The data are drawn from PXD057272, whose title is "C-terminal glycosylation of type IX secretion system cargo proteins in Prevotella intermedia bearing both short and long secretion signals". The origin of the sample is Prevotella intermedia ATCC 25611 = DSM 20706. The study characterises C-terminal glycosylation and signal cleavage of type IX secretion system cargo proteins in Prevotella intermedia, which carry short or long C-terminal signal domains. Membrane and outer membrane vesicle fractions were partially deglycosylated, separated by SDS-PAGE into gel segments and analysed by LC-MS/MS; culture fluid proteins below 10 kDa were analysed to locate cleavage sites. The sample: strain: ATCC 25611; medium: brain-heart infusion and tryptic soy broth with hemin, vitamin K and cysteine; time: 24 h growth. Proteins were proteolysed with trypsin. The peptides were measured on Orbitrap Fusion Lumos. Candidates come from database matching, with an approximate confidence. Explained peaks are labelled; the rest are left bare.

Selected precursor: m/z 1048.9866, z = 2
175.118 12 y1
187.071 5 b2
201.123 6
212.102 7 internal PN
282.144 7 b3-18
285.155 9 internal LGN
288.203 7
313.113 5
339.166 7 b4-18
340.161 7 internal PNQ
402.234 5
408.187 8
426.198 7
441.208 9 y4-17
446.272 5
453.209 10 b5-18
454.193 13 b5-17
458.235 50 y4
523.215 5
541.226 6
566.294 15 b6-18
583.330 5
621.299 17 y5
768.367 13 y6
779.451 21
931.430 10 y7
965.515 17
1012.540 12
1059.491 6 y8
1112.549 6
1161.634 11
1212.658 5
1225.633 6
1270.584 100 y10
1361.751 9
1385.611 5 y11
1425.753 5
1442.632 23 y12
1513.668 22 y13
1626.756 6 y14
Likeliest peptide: EGLGNLAGDPNQYFYPGER
Confidence: 99%
Modified residues: none; Formula: C93H133N25O31; Monoisotopic mass: 2095.9599 Da; Error: -0.6 ppm; Matched intensity: 70%; Neutral mass: 2095.959 Da
Apparently also in the isolation window: EVENSLSLLM[Oxidation]GEPVHSIAR (2+, m/z 1049.04): 446.27 y4, 583.33 y5, 779.45 y7, 965.52 y9, 1112.55 y10, 1225.63 y11, 1425.75 y13